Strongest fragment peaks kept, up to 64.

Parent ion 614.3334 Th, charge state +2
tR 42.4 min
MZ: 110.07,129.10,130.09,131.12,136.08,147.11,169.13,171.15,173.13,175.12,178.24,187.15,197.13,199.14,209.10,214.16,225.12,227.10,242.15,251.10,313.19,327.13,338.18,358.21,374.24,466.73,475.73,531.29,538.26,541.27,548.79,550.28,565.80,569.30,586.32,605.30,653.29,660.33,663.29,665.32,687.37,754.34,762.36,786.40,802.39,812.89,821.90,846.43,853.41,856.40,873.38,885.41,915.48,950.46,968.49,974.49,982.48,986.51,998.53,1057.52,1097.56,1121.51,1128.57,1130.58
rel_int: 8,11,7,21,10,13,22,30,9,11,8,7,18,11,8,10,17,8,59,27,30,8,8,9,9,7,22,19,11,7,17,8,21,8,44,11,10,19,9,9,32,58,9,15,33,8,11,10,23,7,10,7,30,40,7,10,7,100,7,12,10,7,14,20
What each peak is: [(147.11, "y1 +K"), (374.24, "y3 +NL"), (586.32, "y5 +PD"), (687.37, "y6 +T"), (802.39, "y7 +D"), (915.48, "y8 +L"), (986.51, "y9 +A"), (242.15, "b2 +IQ"), (313.19, "b3 +A"), (129.10, "y1-H2O"), (130.09, "y1-NH3"), (569.30, "y5-NH3"), (1097.56, "y10-NH3"), (548.79, "y10-H2O^2"), (225.12, "b2-NH3"), (950.46, "b9-H2O"), (214.16, "a2"), (327.13, "int. PDN")]
Interpretation: IQALDTPDNLK, secure
Modified residues: none
Calculated mass: 1226.6507 Da
Mass error: +1.3 ppm
Intensity explained: 44%
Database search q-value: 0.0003
Precursor neutral mass: 1226.652 Da
Likely also present: VVEIAHAM[Oxidation]GASVEGELGR, charge 3, m/z 614.31; its peaks: y1 175.12, b2 199.14, y5 531.29, y6 660.33, y8 846.43, y10 974.49

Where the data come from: The sample comes from Moorella thermoacetica ATCC 39073. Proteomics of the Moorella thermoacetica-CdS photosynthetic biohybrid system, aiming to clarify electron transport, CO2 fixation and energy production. Experimental condition: strain: ATCC 39073. The digestion used trypsin. Setup: Orbitrap Fusion Lumos, HCD.